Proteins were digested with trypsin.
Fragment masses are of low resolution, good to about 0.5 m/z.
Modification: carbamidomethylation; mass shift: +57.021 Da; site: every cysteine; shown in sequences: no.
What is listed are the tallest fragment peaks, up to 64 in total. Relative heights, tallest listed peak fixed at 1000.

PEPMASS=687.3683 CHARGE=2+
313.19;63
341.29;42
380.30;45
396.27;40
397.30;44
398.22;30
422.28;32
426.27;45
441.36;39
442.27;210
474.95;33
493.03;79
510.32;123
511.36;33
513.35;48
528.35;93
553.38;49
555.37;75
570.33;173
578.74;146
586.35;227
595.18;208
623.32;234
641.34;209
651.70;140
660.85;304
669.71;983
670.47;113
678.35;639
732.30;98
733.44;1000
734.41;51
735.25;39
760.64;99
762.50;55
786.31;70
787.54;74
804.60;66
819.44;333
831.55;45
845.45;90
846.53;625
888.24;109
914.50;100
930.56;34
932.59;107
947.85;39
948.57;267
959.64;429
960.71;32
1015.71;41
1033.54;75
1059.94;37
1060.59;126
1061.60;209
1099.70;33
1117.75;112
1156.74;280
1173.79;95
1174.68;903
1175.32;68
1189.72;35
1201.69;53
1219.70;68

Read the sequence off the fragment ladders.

The precursor at m/z 687.3683, charge 2+, has a neutral mass of 1372.722 Da.

y fragments, read from the C-terminus, starting with one water and one proton (19.018):
y? 341.29: +322.27 = a stretch that the mass alone does not identify
y? 442.27: +100.98 = T
y? 570.33: +128.06 = K/Q
y? 733.44: +163.11 = Y
y? 846.53: +113.09 = L/I
y? 959.64: +113.11 = L/I
y? 1060.59: +100.95 = T
y? 1117.75: +57.16 = G
y? 1174.68: +56.93 = G
Subtract the last y ion from the whole peptide (MH+): 199.05 = possibly A + K/Q

b ladder as read from the N-terminus, with a proton (1.007) as the base:
b? 528.35: +527.34 = a stretch that the mass alone does not identify
b? 641.34: +112.99 = L/I
b? 804.60: +163.26 = Y
b? 932.59: +127.99 = K/Q
b? 1033.54: +100.95 = T
b? 1219.70: +186.16 = W
Gap from the last b ion to MH+ - H2O: 136.02 = a stretch that the mass alone does not identify

Putting the steps together: [199.05 Da]GGTLLY(K/Q)TW[136.02 Da]. This is not a full sequence. I and L are not distinguished.

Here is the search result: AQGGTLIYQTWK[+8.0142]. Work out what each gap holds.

- AQ: calculated 199.096, observed 199.05
- K[+8.0142]: calculated 136.109, observed 136.02
Peptide mass: 1372.723 Da (calculated).

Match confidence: 99%
Peak identities: 341.29 (y2+), 442.27 (y3+), 570.33 (y4+), 733.44 (y5+), 846.53 (y6+), 959.64 (y7+), 1060.59 (y8+), 1117.75 (y9+), 1174.68 (y10+), 528.35 (b6+), 641.34 (b7+), 804.60 (b8+), 932.59 (b9+), 1033.54 (b10+), 1219.70 (b11+), 553.38 (y4-NH3+), 1099.70 (y9-H2O+), 1156.74 (y10-H2O+), 397.30 (b5-H2O+), 510.32 (b6-H2O+), 623.32 (b7-H2O+), 787.54 (b8-NH3+), 914.50 (b9-H2O+), 1015.71 (b10-H2O+), 1201.69 (b11-H2O+), 678.35 (parent-H2O++), 734.41 (y5+ isotope), 960.71 (y7+ isotope)